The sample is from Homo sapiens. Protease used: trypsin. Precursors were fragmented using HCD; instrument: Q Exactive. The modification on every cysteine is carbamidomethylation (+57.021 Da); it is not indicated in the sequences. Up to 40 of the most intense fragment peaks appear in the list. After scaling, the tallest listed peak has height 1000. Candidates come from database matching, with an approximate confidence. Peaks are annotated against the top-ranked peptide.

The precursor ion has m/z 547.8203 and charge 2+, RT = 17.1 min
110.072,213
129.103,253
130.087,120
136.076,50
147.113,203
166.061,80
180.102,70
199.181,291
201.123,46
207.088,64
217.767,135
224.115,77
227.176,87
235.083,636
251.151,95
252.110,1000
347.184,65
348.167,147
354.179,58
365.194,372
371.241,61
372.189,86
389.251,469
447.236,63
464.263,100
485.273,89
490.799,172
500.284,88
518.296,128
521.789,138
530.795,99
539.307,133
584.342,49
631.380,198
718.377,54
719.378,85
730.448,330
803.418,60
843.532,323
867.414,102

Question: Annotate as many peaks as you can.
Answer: {"147.113": "y(1)+", "389.251": "y(2)+", "518.296": "y(3)+", "631.380": "y(4)+", "730.448": "y(5)+", "843.532": "y(6)+", "490.799": "y(7)++", "252.110": "b(2)+", "365.194": "b(3)+", "464.263": "b(4)+", "129.103": "y(1)-H2O+", "130.087": "y(1)-NH3+", "371.241": "y(2)-H2O+", "500.284": "y(3)-H2O+", "235.083": "b(2)-NH3+", "347.184": "b(3)-H2O+", "348.167": "b(3)-NH3+", "447.236": "b(4)-NH3+", "224.115": "a(2)+", "539.307": "p-NH3++", "251.151": "int. HL", "354.179": "int. EK[GG]-H2O", "372.189": "int. EK[GG]", "485.273": "int. LEK[GG]", "584.342": "int. VLEK[GG]", "110.072": "imm. H"}

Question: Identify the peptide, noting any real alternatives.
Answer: NHLVLEK[GG]K
Probability correct: 99%

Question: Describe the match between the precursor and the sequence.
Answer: Expected m/z 547.8195; deviation +1.5 ppm.

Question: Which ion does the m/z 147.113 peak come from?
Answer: m/z 147.113 corresponds to y(1)+, i.e. the last residue (K), charge 1+.